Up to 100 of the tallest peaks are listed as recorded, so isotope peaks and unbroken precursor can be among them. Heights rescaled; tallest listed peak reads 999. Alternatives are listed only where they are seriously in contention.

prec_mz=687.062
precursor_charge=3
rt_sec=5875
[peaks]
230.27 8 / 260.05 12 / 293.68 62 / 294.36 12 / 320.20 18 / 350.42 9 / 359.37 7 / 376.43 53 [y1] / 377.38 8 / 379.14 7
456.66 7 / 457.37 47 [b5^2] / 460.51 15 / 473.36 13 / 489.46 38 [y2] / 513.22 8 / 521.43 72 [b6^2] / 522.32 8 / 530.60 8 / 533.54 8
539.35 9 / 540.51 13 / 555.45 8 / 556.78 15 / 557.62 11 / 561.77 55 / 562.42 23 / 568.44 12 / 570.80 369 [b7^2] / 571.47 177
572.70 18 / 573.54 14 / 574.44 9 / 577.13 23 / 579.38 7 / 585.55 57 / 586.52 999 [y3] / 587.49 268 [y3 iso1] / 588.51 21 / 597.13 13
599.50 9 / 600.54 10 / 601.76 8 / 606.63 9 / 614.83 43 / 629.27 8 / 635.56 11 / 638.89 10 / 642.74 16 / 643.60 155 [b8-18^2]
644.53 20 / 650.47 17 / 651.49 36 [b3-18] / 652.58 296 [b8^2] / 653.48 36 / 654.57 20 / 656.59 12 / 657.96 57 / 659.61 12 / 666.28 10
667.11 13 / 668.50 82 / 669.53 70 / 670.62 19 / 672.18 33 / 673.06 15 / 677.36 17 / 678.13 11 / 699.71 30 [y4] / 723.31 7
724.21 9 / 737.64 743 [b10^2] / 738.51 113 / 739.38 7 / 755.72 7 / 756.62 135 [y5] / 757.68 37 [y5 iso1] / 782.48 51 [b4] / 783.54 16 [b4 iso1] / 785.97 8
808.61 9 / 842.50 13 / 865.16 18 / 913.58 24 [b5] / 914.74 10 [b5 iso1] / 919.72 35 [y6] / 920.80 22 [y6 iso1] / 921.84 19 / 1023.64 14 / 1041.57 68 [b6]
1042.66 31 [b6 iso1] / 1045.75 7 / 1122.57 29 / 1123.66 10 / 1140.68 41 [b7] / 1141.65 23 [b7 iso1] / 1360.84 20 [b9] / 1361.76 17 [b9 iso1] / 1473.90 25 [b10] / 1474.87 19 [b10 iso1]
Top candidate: [+229.1629]-FYEIMQVYGLPLK[+229.1629] (very high, 99%)
Molecular formula: C94[13C]8H157N17[15N]2O23S
Theoretical neutral mass: 2058.1630 Da
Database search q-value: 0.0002
Protein match: Cyanate hydratase (cynS, Q59948)
Species: Synechococcus elongatus
Observed mass: 2058.164 Da
Residues whose order the peaks leave open: F1-I4

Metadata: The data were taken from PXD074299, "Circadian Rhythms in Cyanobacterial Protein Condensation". This sample is of Synechococcus elongatus PCC 7942 = FACHB-805 origin. The protease here was trypsin. Acquisition: CID on Orbitrap Fusion Lumos. Fragment masses are of low resolution, good to about 0.5 m/z.